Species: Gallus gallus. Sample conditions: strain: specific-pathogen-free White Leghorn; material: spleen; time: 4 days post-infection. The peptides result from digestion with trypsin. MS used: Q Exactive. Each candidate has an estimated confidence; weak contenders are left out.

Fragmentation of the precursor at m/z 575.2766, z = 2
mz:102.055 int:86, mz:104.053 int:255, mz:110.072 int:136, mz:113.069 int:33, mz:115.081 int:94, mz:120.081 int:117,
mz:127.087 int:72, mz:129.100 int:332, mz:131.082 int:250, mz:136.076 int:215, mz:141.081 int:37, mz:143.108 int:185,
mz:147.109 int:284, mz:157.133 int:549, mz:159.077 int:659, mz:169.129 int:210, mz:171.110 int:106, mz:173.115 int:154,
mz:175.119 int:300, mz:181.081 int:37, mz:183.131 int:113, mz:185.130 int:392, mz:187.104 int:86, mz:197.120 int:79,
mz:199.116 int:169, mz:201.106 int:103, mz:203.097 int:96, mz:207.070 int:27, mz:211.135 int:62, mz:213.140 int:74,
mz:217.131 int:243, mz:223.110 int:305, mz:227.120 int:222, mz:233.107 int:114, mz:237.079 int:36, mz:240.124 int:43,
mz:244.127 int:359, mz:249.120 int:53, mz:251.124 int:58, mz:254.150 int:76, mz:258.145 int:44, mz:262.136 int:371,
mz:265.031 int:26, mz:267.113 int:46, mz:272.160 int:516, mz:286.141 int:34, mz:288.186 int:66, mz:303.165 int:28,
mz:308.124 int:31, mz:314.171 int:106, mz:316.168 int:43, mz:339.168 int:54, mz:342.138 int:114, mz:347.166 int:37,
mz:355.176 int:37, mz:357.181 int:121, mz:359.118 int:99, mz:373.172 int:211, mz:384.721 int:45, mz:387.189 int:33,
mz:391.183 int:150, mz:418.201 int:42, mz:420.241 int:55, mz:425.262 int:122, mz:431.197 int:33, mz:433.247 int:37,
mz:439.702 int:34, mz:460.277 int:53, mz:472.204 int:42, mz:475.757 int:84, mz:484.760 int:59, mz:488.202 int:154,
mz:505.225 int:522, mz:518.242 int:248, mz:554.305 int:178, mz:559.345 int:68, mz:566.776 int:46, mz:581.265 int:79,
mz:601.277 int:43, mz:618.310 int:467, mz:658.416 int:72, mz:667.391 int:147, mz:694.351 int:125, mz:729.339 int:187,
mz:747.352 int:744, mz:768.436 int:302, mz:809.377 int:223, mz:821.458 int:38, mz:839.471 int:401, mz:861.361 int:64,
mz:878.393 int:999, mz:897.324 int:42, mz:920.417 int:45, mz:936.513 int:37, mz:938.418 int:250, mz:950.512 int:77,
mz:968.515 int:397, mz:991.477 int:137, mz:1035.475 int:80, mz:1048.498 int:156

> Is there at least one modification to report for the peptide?
No reportable modification.

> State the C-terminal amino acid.
Lysine [K].

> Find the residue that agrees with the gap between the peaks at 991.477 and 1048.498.
Between the peaks lies a gap of 57.021, matching glycine (G), for which the residue mass is 57.021.

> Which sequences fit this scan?
TGLMEINEDK
ID confidence: firm

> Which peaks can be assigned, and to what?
{"391.183": "y3", "505.225": "y4", "618.310": "y5", "747.352": "y6", "878.393": "y7", "439.702": "y7++", "991.477": "y8", "1048.498": "y9", "159.077": "b2", "272.160": "b3", "244.127": "y2-H2O", "373.172": "y3-H2O", "488.202": "y4-NH3", "601.277": "y5-NH3", "729.339": "y6-H2O", "861.361": "y7-NH3", "254.150": "b3-H2O", "131.082": "a2", "359.118": "int(NED)", "431.197": "int(GLME)", "472.204": "int(INED)", "102.055": "immonium E", "104.053": "immonium M"}

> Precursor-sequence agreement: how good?
The error is +0.3 ppm, given a calculated m/z of 575.2764.

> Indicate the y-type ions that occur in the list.
y3, y4, y5, y6, y7, y8 and y9.

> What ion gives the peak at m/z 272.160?
m/z 272.160 is identified as b3, representing the first 3 residues (TGL), charge 1+.

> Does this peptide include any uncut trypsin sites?
None were missed.